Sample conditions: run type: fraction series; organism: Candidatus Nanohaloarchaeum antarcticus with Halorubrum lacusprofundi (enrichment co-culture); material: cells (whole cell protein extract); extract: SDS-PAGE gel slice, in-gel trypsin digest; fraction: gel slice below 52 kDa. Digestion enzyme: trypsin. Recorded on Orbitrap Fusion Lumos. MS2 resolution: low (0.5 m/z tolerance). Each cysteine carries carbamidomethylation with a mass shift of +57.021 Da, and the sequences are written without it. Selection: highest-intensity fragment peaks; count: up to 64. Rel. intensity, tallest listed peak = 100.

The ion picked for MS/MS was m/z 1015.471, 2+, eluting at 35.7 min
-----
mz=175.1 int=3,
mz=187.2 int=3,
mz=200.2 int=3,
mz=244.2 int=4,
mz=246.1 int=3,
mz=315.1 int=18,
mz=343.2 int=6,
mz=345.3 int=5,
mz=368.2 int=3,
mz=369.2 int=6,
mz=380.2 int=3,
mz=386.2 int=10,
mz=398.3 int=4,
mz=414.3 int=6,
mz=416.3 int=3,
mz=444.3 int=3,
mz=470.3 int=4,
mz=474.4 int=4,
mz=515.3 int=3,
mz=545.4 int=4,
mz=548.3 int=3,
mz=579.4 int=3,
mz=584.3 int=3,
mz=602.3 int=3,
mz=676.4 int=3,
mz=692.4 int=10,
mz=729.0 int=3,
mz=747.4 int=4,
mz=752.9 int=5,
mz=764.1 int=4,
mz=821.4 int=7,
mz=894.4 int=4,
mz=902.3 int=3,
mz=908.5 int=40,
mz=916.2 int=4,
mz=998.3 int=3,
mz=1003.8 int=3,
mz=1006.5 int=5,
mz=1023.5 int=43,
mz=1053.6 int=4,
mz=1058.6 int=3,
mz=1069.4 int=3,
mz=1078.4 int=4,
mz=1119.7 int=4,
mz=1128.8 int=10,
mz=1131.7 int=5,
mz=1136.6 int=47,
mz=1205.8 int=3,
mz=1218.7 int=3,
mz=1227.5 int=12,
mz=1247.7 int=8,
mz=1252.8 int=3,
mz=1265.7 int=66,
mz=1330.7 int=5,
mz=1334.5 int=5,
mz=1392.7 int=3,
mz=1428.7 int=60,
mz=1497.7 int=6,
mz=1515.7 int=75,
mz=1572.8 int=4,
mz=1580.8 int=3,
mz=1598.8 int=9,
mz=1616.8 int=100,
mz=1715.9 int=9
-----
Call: AGADVTSYEIDSEFAEVAR [99%]
Bonds covered: 16 of 18
Fragment ions: y1 175.1, b3 200.2, y2 246.1, b4 315.1, y3 345.3, a5 386.2, b5 414.3, y4 474.4, b6 515.3, y5 545.4, b7-H2O 584.3, b7 602.3, y6 692.4, b8-H2O 747.4, y7 821.4, b9 894.4, y8 908.5, y9 1023.5, y10 1136.6, y11-H2O 1247.7, y11 1265.7, y12 1428.7, y13-H2O 1497.7, y13 1515.7, y14-H2O 1598.8, y14 1616.8, y15 1715.9